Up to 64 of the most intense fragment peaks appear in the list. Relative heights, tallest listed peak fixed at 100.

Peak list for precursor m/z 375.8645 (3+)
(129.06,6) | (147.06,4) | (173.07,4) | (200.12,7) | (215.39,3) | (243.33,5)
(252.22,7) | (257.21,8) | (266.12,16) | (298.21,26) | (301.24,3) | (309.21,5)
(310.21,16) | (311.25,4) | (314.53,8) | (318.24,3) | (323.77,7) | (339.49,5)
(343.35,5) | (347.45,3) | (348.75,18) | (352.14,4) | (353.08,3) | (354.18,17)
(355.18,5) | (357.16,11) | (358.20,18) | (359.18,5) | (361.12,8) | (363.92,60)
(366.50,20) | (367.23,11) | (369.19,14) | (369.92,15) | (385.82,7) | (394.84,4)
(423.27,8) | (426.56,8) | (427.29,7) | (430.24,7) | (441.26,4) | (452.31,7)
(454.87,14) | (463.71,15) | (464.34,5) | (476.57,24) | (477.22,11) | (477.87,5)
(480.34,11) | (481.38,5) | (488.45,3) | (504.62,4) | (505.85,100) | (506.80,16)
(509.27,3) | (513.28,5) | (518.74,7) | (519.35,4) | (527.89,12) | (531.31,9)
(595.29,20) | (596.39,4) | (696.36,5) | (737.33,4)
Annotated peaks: {"y1": 147.06, "y2": 310.21, "y3": 423.27, "y4": 480.34, "y5": 595.29, "y5²⁺": 298.21, "y6": 696.36, "y6²⁺": 348.75, "y8²⁺": 463.71, "y9²⁺": 527.89, "b2": 200.12, "b3": 301.24, "b4": 430.24, "b5": 531.31, "b5²⁺": 266.12, "b6²⁺": 323.77, "y8-H2O²⁺": 454.87, "b5-H2O": 513.28, "precursor-H2O³⁺": 369.92, "y4 iso1": 481.38, "y5 iso1": 596.39}
Best hit: AKTETN(deam)GIYK, 98%
Calculated monoisotopic mass: 1124.5714 Da
Precursor mass error: +0.3 ppm
Protein's organism: Clostridioides difficile
Observed mass: 1124.572 Da

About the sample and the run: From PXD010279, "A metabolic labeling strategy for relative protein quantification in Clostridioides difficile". Sample origin: Clostridioides difficile 630. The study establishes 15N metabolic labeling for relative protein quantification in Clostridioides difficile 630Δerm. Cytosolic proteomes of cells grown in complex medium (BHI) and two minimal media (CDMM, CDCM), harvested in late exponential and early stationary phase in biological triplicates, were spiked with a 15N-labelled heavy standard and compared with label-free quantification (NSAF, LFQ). Recorded for this sample: strain: 630Δerm; material: cells; extract: cytosolic protein fraction; medium: brain heart infusion (BHI) complex medium; time: late exponential phase; internal standard: 15N-labelled cells grown on 15N-CDCM. Digested with trypsin. The mass spectrometer used was LTQ Orbitrap Velos, with CID as the fragmentation method. Fragments were measured at unit resolution, so match them within 0.5 m/z.